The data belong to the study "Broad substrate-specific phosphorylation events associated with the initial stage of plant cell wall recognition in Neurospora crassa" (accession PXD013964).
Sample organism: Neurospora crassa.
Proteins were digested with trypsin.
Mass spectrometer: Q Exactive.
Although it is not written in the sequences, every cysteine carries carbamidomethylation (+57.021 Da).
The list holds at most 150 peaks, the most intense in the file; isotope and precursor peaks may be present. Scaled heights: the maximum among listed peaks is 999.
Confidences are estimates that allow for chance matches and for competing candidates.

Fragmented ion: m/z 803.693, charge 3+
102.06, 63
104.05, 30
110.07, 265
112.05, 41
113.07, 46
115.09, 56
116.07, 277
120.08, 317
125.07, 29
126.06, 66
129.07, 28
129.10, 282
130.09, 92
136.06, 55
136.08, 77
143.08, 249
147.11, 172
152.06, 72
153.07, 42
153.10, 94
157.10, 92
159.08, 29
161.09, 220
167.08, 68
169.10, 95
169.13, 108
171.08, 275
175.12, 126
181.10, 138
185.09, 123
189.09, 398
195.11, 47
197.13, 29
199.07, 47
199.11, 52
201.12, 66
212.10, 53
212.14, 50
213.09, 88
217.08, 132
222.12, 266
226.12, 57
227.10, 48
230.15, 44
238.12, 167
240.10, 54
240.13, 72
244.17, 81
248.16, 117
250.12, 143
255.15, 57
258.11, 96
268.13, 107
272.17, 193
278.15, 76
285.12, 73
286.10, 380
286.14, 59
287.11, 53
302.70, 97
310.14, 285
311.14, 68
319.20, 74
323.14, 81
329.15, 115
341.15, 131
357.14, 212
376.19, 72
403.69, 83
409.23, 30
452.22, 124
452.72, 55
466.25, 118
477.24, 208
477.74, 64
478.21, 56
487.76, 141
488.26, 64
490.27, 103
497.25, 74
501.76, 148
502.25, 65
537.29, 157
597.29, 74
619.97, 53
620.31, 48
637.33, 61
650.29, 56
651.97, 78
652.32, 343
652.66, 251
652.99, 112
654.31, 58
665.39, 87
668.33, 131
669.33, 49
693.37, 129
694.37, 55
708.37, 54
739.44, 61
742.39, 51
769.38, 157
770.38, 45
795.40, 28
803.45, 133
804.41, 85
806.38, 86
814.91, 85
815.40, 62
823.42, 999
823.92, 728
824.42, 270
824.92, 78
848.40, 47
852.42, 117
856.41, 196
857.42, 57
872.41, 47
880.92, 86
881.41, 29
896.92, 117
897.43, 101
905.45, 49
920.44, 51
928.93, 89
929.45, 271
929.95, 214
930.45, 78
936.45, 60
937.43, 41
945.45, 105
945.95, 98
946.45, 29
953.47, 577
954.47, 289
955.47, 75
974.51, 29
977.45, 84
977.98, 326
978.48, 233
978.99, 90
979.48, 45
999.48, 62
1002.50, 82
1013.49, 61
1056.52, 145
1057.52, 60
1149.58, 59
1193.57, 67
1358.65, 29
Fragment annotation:
  175.12 y1
  272.17 y2
  409.23 y3
  466.25 y4
  537.29 y5
  668.33 y6
  769.38 y7
  856.41 y8
  953.47 y9
  477.24 y9++
  1149.58 y11
  823.42 y15++
  880.92 y16++
  929.45 y17++
  977.98 y18++
  1013.49 y19++
  217.08 b2
  255.15 y2-NH3
  376.19 y7-H2O++
  936.45 y9-NH3
  814.91 y15-NH3++
  872.41 y16-NH3++
  920.44 y17-H2O++
  199.07 b2-H2O
  286.10 b3-H3PO4
  357.14 b4-H3PO4
  1358.65 b13-H3PO4
  189.09 a2
  268.13 PST-H2O internal
  286.14 PST internal
  310.14 PPD internal
  497.25 PNRE internal
  693.37 PNREPV internal
  102.06 immonium E
  104.05 immonium M
  110.07 immonium H
  287.11 b3-H3PO4 iso1
  311.14 PPD internal iso1
  477.74 y9++ iso1
  669.33 y6 iso1
  823.92 y15++ iso1
  824.42 y15++ iso2
  824.92 y15++ iso3
  857.42 y8 iso1
  929.95 y17++ iso1
  930.45 y17++ iso2
  954.47 y9 iso1
  955.47 y9 iso2
  978.48 y18++ iso1
  978.99 y18++ iso2
  979.48 y18++ iso3
What it could be: {"TDS[Phospho]APPDPNREPVPSTMAGHPR": 0.98}
PTMs: phosphorylation on S3
Calculated mass: 2408.0580 Da
Matched intensity: 48%
Protein's organism: Neurospora crassa
Order not shown by the fragments: T1-D2, P8-E11, P12-V13